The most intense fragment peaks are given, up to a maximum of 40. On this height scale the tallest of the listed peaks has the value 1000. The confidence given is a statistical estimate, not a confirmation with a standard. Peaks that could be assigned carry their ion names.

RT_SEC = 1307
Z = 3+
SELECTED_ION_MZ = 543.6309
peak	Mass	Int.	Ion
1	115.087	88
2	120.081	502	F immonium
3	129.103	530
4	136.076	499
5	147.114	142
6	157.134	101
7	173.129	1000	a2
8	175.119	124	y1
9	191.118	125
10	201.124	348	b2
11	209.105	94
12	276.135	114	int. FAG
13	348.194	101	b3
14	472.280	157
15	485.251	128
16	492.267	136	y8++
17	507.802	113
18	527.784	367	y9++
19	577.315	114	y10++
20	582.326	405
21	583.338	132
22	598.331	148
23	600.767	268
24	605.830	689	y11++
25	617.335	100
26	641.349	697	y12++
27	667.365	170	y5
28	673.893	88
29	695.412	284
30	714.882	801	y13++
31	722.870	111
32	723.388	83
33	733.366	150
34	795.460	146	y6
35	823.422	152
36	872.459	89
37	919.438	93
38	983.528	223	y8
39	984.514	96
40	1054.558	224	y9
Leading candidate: SLFAGVAGMKNHQIR
Certainty: confident
Mods: none | Calculated monoisotopic mass: 1627.8617 Da | Precursor error: +5.6 ppm | Precursor neutral mass: 1627.871 Da

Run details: Sample origin: Desulfofundulus sp. TPOSR. Recorded for this sample: strain: TPOSR (DSM 110707); genome: GCF_011393055.1; material: cells; treatment: lactate (20 mM) as electron donor; time: mid-exponential phase. The proteins underwent trypsin digestion. Instrument: Orbitrap Exploris 480 (fragmentation by HCD).